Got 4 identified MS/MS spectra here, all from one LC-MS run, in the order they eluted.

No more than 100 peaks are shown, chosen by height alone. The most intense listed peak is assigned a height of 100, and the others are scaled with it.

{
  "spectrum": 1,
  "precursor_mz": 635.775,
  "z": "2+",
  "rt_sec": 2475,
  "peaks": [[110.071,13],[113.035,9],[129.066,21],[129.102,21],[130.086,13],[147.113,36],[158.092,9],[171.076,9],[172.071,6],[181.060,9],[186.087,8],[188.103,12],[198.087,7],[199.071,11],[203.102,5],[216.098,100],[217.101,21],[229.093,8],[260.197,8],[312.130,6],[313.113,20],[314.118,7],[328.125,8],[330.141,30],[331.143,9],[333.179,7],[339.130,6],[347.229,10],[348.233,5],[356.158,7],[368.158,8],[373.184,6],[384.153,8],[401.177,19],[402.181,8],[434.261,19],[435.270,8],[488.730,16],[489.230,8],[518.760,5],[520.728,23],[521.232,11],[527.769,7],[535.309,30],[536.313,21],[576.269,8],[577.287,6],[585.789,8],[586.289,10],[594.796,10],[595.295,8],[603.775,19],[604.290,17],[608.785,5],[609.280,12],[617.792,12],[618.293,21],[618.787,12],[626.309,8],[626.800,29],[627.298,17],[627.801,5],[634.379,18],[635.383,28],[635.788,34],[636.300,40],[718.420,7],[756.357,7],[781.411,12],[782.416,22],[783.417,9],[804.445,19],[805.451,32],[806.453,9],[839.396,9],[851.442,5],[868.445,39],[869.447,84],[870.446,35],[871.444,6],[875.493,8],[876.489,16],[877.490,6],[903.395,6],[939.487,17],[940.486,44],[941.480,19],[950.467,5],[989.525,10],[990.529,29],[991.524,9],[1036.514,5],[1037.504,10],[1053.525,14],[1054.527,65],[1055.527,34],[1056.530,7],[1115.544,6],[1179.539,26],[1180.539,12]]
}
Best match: TEHM(+15.99)FFEGEK
ID confidence: 90%
Modified residues: oxidation on M4
Elemental formula: C56H79N13O19S
Backbone bonds with an ion: 6 of 9
Precursor neutral mass: 1269.535 Da
Assigned peaks: immonium H = 110.071; y1-H2O+ = 129.102; y1-NH3+ = 130.086; y1+ = 147.113; a2+ = 203.102; y3+ = 333.179; b3+ = 368.158; y8-CH4SO++ = 488.730; y8-CH4SO++ M+1 = 489.230; y8++ = 520.728; y8++ M+1 = 521.232; precursor-CH4SO++ = 603.775; y5+ = 609.280; y6+ = 756.357; y7-CH4SO+ = 839.396; y7+ = 903.395
Looks chimeric with: TNNASM(+15.99)VTSSLK, 2+, precursor 634.81. Ions: b2+ = 216.098; y2+ = 260.197; b3+ = 330.141; y3+ = 347.229; b4+ = 401.177; y4+ = 434.261; y5+ = 535.309; y6+ = 634.379; y7+ = 781.411; y8+ = 868.445; y9+ = 939.487; y10+ = 1053.525

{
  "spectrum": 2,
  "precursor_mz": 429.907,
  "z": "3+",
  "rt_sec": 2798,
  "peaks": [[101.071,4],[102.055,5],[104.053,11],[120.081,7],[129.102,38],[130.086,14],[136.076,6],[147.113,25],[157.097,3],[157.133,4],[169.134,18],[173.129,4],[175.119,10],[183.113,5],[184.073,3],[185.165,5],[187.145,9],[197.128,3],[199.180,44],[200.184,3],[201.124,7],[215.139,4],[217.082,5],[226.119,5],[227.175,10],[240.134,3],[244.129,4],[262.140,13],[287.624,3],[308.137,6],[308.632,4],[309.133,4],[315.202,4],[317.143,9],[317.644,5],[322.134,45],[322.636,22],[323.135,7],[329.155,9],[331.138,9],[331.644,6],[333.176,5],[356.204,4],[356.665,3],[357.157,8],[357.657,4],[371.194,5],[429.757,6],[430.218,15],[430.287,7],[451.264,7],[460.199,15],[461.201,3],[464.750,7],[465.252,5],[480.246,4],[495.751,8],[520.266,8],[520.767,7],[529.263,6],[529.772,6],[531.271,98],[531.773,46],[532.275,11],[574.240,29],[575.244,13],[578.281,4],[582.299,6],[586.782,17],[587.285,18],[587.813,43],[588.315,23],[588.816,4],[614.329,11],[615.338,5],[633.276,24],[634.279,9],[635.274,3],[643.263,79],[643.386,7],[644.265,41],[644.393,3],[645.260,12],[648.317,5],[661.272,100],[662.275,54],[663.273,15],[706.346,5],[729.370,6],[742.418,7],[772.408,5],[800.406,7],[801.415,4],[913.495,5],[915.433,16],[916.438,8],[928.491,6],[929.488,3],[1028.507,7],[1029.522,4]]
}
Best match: LLAQRPEFADK
ID confidence: 99%
Modified residues: none
Elemental formula: C58H94N16O17
Backbone bonds with an ion: 8 of 10
Precursor neutral mass: 1286.699 Da
Assigned peaks: immonium Q = 101.071; immonium E = 102.055; immonium F = 120.081; y1-H2O+ = 129.102; y1-NH3+ = 130.086; y1+ = 147.113; a2+ = 199.180; a2+ M+1 = 200.184; b2+ = 227.175; y2-H2O+ = 244.129; y2+ = 262.140; y3+ = 333.176; internal-AQR = 356.204; y4+ = 480.246; y8++ = 495.751; y9++ = 531.271; y9++ M+1 = 531.773; y9++ M+2 = 532.275; y10++ = 587.813; y10++ M+1 = 588.315; y10++ M+2 = 588.816; y6+ = 706.346
Looks chimeric with: IDEGEKYYLR, 3+, precursor 429.22. Ions: y1+ = 175.119; y3+ = 451.264; y4+ = 614.329; y5+ = 742.418; y7+ = 928.491

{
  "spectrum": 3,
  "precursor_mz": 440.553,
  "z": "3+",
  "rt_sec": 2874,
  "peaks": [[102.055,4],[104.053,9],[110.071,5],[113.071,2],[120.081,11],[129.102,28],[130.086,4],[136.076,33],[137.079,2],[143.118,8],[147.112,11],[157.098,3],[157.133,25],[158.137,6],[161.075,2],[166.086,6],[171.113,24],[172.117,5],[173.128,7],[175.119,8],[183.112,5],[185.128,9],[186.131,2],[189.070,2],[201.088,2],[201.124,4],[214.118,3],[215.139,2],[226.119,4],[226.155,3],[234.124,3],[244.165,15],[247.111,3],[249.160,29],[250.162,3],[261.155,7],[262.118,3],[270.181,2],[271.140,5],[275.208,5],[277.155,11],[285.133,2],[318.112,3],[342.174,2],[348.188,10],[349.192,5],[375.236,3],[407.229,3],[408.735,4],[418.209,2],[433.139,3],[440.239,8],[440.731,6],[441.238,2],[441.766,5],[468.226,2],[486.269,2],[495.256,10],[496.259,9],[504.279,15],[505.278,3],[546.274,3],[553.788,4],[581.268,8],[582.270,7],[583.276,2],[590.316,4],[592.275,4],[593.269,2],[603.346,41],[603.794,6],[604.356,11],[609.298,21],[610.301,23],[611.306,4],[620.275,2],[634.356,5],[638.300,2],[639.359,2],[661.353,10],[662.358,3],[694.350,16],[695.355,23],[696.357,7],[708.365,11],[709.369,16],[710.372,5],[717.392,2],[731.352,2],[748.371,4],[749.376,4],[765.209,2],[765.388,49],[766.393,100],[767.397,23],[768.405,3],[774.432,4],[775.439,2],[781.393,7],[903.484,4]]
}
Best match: LDGMEIAEADKK
ID confidence: 90%
Modified residues: none
Elemental formula: C55H94N14O21S
Backbone bonds with an ion: 8 of 11
Precursor neutral mass: 1318.637 Da
Assigned peaks: immonium E = 102.055; immonium M = 104.053; y1-H2O+ = 129.102; y1-NH3+ = 130.086; y1+ = 147.112; a2+ = 201.124; y2+ = 275.208; y10++ = 546.274; y5+ = 590.316; y11++ = 603.794; y6+ = 661.353; y6+ M+1 = 662.358; y7+ = 774.432; y7+ M+1 = 775.439; y8+ = 903.484
Looks chimeric with: IGVNFSNK, 2+, precursor 439.74. Ions: b2+ = 171.113; y2+ = 261.155; b3+ = 270.181; y3+ = 348.188; y4+ = 495.256; y5+ = 609.298; y6+ = 708.365; y7+ = 765.388

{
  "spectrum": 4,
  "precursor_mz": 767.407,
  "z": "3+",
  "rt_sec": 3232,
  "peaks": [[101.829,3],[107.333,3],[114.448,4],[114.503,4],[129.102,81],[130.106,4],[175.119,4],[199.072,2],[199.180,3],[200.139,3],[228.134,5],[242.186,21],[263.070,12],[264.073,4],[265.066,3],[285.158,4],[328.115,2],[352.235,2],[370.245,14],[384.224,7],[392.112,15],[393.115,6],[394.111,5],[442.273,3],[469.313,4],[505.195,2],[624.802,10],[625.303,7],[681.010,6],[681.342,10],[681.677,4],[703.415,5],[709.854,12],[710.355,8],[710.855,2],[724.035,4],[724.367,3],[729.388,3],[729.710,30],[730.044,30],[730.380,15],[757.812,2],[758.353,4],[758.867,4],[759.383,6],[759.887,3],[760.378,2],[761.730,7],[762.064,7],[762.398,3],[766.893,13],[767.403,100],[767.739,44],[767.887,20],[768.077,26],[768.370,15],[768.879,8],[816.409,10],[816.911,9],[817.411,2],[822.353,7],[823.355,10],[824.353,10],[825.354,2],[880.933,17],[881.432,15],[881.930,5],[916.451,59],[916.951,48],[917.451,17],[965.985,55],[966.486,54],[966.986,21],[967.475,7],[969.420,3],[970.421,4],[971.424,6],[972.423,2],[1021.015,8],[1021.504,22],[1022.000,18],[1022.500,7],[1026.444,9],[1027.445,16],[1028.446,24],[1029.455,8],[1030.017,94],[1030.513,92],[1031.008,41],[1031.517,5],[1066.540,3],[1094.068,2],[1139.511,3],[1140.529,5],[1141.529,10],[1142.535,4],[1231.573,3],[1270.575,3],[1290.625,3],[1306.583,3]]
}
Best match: IKQVAENVGIPREEVENYGR
ID confidence: 99%
Modified residues: none
Elemental formula: C99H162N30O33
Backbone bonds with an ion: 11 of 19
Taxon: Bacteroides intestinalis
Precursor neutral mass: 2299.199 Da
Assigned peaks: y1+ = 175.119; internal-QV-CO = 200.139; internal-QV = 228.134; b2+ = 242.186; b3-H2O+ = 352.235; b3+ = 370.245; internal-NVGI = 384.224; b4+ = 469.313; y10++ = 624.802; y10++ M+1 = 625.303; y11++ = 681.342; y12++ = 709.854; y12++ M+1 = 710.355; y12++ M+2 = 710.855; y19+++ = 729.710; y19+++ M+1 = 730.044; y19+++ M+2 = 730.380; y13++ = 759.383; y13++ M+1 = 759.887; precursor-NH3+++ = 761.730; precursor-NH3+++ M+1 = 762.064; precursor-NH3+++ M+2 = 762.398; precursor+++ = 767.403; precursor+++ M+1 = 767.739; precursor+++ M+2 = 768.077; y14++ = 816.409; y14++ M+1 = 816.911; y14++ M+2 = 817.411; y15++ = 880.933; y15++ M+1 = 881.432; y15++ M+2 = 881.930; y16++ = 916.451; y16++ M+1 = 916.951; y16++ M+2 = 917.451; y17++ = 965.985; y17++ M+1 = 966.486; y17++ M+2 = 966.986; y18-H2O++ = 1021.015; y18-NH3++ = 1021.504; y18-NH3++ M+1 = 1022.000; y18-NH3++ M+2 = 1022.500; y18++ = 1030.017; y18++ M+1 = 1030.513; y18++ M+2 = 1031.008; y18++ M+3 = 1031.517; y19++ = 1094.068; y10-NH3+ = 1231.573
Looks chimeric with: M(+15.99)DELGFGNC(+57.02)TNTR, 2+, precursor 765.82. Ions: b2+ = 263.070; b3+ = 392.112; b4+ = 505.195; y7+ = 822.353; y8+ = 969.420; y9+ = 1026.444

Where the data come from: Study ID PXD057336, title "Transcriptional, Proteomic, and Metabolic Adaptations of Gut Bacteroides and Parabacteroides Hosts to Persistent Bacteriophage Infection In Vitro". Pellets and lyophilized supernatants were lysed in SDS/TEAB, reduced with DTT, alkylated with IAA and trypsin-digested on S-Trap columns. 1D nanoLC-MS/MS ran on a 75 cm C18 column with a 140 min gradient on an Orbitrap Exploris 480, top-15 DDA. Protein cleavage by trypsin. Which instrument and fragmentation? Orbitrap Exploris 480 and HCD.